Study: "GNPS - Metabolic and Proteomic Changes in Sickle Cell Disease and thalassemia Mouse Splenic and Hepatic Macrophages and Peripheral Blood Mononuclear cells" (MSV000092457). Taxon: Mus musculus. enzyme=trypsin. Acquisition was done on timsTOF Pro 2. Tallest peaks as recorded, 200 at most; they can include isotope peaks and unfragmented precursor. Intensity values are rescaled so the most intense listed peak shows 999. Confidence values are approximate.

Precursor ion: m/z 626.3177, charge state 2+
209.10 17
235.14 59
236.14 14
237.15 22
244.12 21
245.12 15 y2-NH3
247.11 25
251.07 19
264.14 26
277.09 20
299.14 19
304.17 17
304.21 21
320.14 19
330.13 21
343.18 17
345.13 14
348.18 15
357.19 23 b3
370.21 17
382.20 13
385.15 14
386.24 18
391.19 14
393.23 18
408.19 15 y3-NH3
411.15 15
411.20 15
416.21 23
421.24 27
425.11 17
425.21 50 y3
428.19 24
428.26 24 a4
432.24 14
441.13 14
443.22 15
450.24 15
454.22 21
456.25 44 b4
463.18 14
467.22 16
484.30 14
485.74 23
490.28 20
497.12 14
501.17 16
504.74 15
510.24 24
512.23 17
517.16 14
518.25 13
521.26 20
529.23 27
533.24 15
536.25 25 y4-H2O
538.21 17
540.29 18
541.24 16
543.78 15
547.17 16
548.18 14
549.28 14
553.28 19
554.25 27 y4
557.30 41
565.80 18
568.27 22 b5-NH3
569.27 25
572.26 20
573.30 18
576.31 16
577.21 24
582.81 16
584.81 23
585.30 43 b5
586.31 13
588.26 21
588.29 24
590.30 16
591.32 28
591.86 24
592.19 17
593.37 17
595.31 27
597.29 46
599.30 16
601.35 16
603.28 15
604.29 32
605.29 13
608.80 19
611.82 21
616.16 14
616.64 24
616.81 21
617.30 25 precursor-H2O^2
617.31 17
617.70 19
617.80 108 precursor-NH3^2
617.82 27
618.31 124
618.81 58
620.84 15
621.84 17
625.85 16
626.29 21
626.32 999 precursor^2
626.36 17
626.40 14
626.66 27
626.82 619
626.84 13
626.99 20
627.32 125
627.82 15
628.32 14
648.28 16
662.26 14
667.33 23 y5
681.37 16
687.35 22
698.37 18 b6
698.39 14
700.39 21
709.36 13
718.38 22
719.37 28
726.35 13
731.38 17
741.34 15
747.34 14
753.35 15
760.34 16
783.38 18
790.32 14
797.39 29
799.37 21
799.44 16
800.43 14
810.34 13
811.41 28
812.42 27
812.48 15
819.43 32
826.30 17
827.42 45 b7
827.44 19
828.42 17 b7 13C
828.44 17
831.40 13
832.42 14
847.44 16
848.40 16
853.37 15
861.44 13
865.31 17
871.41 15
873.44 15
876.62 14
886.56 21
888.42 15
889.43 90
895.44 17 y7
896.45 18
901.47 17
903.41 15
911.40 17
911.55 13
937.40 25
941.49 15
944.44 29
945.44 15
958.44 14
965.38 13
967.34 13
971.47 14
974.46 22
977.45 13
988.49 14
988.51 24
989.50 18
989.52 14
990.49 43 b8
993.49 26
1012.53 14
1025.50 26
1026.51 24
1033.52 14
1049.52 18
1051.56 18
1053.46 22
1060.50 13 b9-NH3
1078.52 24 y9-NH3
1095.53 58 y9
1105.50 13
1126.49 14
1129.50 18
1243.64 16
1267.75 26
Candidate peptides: {"RAEVELEYSR": "99%"}
Modifications: none
Molecular formula: C53H86N16O19
Precursor error: -3.7 ppm
Intensity explained: 28%
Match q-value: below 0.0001
Measured neutral mass: 1250.621 Da
Residues the ladder does not order: A2-E3, S9-R10